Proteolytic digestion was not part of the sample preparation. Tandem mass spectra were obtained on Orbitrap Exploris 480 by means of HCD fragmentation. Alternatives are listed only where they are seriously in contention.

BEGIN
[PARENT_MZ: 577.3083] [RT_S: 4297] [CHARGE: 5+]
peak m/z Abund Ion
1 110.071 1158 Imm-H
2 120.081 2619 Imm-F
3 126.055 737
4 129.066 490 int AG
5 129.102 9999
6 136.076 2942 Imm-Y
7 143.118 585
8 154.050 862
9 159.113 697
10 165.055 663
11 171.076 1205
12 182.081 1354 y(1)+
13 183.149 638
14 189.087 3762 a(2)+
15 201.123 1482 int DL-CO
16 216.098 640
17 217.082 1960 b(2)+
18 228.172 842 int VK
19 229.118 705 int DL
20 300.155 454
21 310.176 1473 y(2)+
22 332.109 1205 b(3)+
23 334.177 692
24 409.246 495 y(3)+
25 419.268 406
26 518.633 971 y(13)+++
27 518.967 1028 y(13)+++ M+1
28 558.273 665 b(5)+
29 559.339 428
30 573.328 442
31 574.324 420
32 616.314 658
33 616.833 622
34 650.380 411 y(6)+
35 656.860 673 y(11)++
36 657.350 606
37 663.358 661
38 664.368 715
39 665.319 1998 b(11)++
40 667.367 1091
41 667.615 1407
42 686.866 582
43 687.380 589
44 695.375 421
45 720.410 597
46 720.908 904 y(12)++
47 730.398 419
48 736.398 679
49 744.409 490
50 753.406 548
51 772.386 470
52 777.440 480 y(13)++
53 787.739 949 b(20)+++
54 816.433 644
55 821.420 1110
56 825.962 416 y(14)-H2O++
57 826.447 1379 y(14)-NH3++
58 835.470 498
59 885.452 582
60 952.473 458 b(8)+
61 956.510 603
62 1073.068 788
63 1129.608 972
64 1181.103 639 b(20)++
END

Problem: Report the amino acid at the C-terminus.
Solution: That is tyrosine (Y).

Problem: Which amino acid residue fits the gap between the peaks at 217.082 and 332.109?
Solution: The gap equals 115.027 and corresponds to aspartate (D), which has a residue mass of 115.027.

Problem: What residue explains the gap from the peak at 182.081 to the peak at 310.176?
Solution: Here the gap is 128.095, a match for lysine (K) with its residue mass of 128.095.

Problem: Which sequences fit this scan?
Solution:
1) SEDLLKEHYVDLKDRPFFAGLVKY - confident

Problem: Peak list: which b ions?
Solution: b2, b3, b5, b8, b11 and b20.